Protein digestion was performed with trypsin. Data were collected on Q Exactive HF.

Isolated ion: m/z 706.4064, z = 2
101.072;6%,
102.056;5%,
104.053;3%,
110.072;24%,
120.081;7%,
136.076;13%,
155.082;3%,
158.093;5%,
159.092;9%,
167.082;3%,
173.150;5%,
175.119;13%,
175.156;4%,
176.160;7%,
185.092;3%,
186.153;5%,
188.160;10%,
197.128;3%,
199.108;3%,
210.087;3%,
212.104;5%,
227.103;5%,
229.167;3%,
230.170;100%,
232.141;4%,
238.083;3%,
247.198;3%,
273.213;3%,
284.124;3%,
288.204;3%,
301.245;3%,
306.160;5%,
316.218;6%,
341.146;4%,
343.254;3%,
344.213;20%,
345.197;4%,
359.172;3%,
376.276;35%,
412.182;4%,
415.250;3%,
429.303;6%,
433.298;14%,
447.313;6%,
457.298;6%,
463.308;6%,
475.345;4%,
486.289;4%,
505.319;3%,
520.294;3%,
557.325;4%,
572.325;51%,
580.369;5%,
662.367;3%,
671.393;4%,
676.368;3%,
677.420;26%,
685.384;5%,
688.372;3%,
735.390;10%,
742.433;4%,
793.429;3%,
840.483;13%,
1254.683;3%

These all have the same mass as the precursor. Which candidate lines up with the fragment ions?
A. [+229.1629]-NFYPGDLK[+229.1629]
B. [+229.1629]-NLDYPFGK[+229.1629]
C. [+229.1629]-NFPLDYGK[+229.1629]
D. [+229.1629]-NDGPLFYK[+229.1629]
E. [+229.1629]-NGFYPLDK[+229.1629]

The answer is B. Matched b and y fragment ions: 2 for A, 9 for B, 3 for C, 2 for D and 2 for E.

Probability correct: 99%
Assigned peaks:
ion	m/z
imm F	120.081
imm Y	136.076
cleaved tag	230.170
a1	316.218
b1	344.213
y1	376.276
a2	429.303
y2	433.298
b2	457.298
b3	572.325
y3	580.369
y4	677.420
b4	735.390
y5	840.483